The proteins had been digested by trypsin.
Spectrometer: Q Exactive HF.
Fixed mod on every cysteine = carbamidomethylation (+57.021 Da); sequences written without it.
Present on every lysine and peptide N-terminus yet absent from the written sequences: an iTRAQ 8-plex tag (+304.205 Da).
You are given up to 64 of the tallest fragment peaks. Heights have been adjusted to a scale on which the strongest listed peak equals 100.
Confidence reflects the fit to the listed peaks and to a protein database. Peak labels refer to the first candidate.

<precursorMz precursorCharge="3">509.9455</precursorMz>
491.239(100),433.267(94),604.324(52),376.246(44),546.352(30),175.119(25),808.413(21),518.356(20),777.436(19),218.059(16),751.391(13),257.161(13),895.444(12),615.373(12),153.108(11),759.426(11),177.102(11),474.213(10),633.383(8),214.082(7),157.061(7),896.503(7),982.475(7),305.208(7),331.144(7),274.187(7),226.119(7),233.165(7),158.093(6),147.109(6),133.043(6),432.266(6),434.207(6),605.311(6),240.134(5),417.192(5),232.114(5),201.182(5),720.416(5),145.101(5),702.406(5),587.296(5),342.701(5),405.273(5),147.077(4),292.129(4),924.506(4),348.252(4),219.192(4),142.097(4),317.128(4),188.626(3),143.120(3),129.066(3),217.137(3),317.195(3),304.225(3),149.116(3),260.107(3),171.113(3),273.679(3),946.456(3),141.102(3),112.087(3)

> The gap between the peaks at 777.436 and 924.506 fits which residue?
Spacing 147.070 -> phenylalanine (F), residue mass 147.068.

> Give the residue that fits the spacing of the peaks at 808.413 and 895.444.
A residue mass of 87.032, that of serine (S), matches the observed gap of 87.031.

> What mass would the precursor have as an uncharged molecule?
1526.815 Da, where the mass equals 3 times (m/z − 1.00728).

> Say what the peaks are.
y(1) at 175.12, y(2) at 274.19, y(4) at 491.24, y(5) at 604.32, y(6) at 751.39, y(7) at 808.41, y(8) at 895.44, y(9) at 982.48, b(1) at 376.25, b(2) at 433.27, b(3) at 546.35, b(4) at 633.38, b(5) at 720.42, b(6) at 777.44, b(7) at 924.51, y(1)-NH3 at 158.09, y(2)-NH3 at 257.16, y(3)-NH3 at 417.19, y(4)-NH3 at 474.21, y(5)-NH3 at 587.30, b(4)-H2O at 615.37, b(5)-H2O at 702.41, b(6)-H2O at 759.43, a(1) at 348.25, a(2) at 405.27, a(3) at 518.36, int. GL at 171.11, int. GC at 218.06, int. CV at 260.11, int. SGF at 292.13, int. GCV at 317.13, int. IGC at 331.14, imm R-NH3 at 112.09, imm C(cam) at 133.04

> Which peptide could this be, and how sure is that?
{"AGLSSGFIGCVR": "99%"}